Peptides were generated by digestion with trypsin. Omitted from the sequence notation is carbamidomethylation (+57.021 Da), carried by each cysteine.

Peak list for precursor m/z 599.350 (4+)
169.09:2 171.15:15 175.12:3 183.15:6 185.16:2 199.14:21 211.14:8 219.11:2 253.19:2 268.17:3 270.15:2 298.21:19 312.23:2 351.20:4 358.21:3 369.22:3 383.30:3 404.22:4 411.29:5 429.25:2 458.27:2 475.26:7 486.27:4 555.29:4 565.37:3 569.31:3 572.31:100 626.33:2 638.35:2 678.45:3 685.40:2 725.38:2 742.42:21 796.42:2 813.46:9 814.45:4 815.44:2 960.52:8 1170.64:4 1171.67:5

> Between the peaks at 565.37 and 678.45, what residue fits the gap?
That is a gap of 113.08, so it matches leucine or isoleucine (L/I) (residue mass 113.08).

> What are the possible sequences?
{"VVVLPGITSSLSAPLFAGIPATQR": "confident"}

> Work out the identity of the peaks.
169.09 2 ?
171.15 15 a2
175.12 3 y1
183.15 6 internal-LP-CO
185.16 2 ?
199.14 21 b2
211.14 8 internal-LP
219.11 2 internal-FA
253.19 2 ?
268.17 3 internal-LPG
270.15 2 internal-PAT
298.21 19 b3
312.23 2 internal-VVL
351.20 4 ?
358.21 3 internal-PLF
369.22 3 ?
383.30 3 a4
404.22 4 y3
411.29 5 b4
429.25 2 internal-APLF
458.27 2 ?
475.26 7 y4
486.27 4 internal-PLFAG
555.29 4 y5-NH3
565.37 3 b6
569.31 3 ?
572.31 100 y5
626.33 2 ?
638.35 2 ?
678.45 3 b7
685.40 2 y6
725.38 2 y7-NH3
742.42 21 y7
796.42 2 y8-NH3
813.46 9 y8
814.45 4 ?
815.44 2 ?
960.52 8 y9
1170.64 4 ?
1171.67 5 ?